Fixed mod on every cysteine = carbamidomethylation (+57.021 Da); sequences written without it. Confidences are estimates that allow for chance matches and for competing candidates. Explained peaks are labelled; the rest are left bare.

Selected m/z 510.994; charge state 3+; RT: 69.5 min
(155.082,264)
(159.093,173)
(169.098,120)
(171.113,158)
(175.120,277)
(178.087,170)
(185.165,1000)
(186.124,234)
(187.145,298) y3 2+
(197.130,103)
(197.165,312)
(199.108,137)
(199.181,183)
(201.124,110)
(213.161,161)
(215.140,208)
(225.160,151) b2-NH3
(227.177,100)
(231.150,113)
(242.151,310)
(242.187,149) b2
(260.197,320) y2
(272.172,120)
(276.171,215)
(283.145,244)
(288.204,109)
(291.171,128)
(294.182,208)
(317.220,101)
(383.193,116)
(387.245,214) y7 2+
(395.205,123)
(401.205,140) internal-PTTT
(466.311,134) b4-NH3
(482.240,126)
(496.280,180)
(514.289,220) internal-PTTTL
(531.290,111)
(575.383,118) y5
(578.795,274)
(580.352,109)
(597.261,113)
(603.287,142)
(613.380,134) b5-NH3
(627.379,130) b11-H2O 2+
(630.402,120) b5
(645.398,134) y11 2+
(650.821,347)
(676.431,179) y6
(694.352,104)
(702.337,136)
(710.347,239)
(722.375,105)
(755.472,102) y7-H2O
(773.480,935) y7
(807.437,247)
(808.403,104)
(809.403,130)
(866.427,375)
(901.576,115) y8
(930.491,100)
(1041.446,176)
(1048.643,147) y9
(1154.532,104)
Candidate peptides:
1. KLLQFKPTTTLIK	secure
Chemical formula: C73H127N17O18
Calculated monoisotopic mass: 1529.9545 Da
Cleavages seen: 8 of 12
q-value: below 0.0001
Protein match: Fatty acid binding protein (BmFABP2, Q2F5R6)
Residues: 32-44
Organism: Bombyx mori
Observed mass: 1529.960 Da
Order not shown by the fragments: K1-L2, L3-Q4, I12-K13

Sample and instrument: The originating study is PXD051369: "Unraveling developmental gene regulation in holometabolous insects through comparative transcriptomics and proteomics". The specimen is from Bombyx mori. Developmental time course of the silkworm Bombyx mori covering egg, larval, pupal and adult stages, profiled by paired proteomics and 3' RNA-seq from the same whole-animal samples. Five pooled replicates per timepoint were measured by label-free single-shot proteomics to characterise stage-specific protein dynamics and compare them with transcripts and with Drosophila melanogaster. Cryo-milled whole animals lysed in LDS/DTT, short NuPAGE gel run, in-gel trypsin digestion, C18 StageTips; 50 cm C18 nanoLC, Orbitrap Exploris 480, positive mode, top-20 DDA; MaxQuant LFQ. Enzymatic digestion was performed using trypsin. Data were collected with HCD fragmentation on Orbitrap Exploris 480.